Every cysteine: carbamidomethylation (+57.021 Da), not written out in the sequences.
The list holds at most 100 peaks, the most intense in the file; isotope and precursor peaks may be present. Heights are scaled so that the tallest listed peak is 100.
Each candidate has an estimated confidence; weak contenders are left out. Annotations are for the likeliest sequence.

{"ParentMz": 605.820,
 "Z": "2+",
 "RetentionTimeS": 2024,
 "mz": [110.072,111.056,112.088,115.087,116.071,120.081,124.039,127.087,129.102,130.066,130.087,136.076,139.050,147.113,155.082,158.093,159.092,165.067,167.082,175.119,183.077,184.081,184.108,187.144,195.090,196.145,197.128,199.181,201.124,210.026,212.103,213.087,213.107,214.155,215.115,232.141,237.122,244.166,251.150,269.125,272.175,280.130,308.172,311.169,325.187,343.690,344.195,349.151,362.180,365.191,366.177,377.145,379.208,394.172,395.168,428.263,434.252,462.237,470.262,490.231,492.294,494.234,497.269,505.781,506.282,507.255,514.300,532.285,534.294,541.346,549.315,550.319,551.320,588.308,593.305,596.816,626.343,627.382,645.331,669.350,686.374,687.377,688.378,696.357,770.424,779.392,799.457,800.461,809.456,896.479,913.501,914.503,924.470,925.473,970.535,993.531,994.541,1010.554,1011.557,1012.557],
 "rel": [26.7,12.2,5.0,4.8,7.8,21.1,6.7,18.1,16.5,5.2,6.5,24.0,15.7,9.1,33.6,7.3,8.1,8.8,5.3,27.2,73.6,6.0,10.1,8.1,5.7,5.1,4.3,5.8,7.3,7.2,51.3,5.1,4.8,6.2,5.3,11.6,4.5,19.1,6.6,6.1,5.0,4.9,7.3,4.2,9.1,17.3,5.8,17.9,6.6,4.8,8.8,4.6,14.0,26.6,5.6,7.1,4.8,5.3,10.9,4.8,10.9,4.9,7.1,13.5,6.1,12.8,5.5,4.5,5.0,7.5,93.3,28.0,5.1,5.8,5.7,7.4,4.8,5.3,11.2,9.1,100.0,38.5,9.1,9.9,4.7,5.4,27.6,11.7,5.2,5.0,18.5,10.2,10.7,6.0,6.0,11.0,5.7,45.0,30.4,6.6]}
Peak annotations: 175.119 is y1, 232.141 is y2, 379.208 is y3, 492.294 is y4, 549.315 is y5, 686.374 is y6, 343.690 is y6++, 799.457 is y7, 913.501 is y8, 1010.554 is y9, 505.781 is y9++, 534.294 is y10++, 158.093 is y1-NH3, 215.115 is y2-NH3, 362.180 is y3-NH3, 532.285 is y5-NH3, 669.350 is y6-NH3, 896.479 is y8-NH3, 993.531 is y9-NH3, 497.269 is y9-NH3++, 183.077 is b2-H2O, 280.130 is b3-H2O, 394.172 is b4-H2O, 507.255 is b5-H2O, 116.071 is a1, 596.816 is precursor-H2O++, 127.087 is GP-CO internal, 155.082 is GP internal, 184.108 is PN-CO internal, 212.103 is PN internal, 251.150 is LH internal, 269.125 is GPN internal, 308.172 is LHG internal, 325.187 is PNL internal, 365.191 is NLH internal, 110.072 is imm(H), 112.088 is imm(R-NH3), 120.081 is imm(F), 184.081 is b2-H2O iso1, 213.107 is PN internal iso1, 344.195 is y6++ iso1, 506.282 is y9++ iso1, 550.319 is y5 iso1, 551.320 is y5 iso2, 687.377 is y6 iso1, 688.378 is y6 iso2, 800.461 is y7 iso1, 914.503 is y8 iso1, 994.541 is y9-NH3 iso1, 1011.557 is y9 iso1, 1012.557 is y9 iso2
Best match: [Acetyl]-TGPNLHGLFGR [high]
Modifications: acetylation on the N-terminus
Monoisotopic mass: 1209.6255 Da
Cleavages seen: 10 of 10
Protein's organism: Homo sapiens
Neutral mass: 1209.625 Da
Order taken from the database: none

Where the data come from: This one is from Homo sapiens. Conditions of this sample: material: ejaculated spermatozoa. Enzyme used for proteolysis: trypsin. Note that fragmentation was by HCD.